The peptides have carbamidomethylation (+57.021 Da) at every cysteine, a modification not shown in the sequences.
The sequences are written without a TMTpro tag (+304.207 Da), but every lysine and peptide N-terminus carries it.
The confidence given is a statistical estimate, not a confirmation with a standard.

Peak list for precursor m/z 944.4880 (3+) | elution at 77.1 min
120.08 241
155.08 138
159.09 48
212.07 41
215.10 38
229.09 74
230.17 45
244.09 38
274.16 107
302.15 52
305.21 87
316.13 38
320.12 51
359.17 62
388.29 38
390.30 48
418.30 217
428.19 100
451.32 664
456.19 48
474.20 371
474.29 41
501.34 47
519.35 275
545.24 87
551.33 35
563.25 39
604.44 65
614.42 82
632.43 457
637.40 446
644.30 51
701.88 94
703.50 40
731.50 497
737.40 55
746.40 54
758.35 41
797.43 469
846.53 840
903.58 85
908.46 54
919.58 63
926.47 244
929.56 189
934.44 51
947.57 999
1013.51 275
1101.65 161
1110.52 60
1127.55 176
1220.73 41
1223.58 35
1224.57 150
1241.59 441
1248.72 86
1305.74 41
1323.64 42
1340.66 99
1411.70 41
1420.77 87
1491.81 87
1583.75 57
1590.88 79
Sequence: LTIVDTPGFGDAVNNSECWK
ID confidence: confident
Mods: only the fixed ones
Molecular formula: C113[13C]14H197N27[15N]4O39S
Calculated monoisotopic mass: 2830.4457 Da
Mass error: -1.2 ppm
Share of listed intensity explained: 91%
Bonds covered: 18 of 19
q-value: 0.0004
Neutral mass: 2830.442 Da
Residues whose order the peaks leave open: P7-G8
Peak identities: 120.08 immonium F | 155.08 internal-PG | 159.09 immonium W | 215.10 internal-VD | 229.09 internal-NN | 244.09 internal-GDA | 302.15 internal-PGF | 305.21 cleaved tag | 316.13 internal-NNS | 320.12 internal-FGD | 359.17 internal-PGFG | 390.30 a1 | 418.30 b1 | 451.32 y1 | 474.20 internal-PGFGD | 501.34 b2-H2O | 519.35 b2 | 545.24 internal-PGFGDA | 604.44 a3 | 614.42 b3-H2O | 632.43 b3 | 637.40 y2 | 703.50 a4 | 731.50 b4 | 797.43 y3 | 846.53 b5 | 908.46 y4-H2O | 919.58 a6 | 926.47 y4 | 929.56 b6-H2O | 934.44 y14-NH3^2+ | 947.57 b6 | 1013.51 y5 | 1101.65 b8 | 1110.52 y6-NH3 | 1127.55 y6 | 1220.73 a9 | 1223.58 y7-H2O | 1224.57 y7-NH3 | 1241.59 y7 | 1248.72 b9 | 1305.74 b10 | 1323.64 y8-NH3 | 1340.66 y8 | 1411.70 y9 | 1420.77 b11 | 1491.81 b12 | 1583.75 y11 | 1590.88 b13

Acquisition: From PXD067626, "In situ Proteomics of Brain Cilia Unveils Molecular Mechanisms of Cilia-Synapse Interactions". Species: Mus musculus. Sample conditions: extract: streptavidin-enriched biotinylated proteins; fraction: fraction 8. Peptides were produced with trypsin as the protease. MS/MS fragmentation: HCD.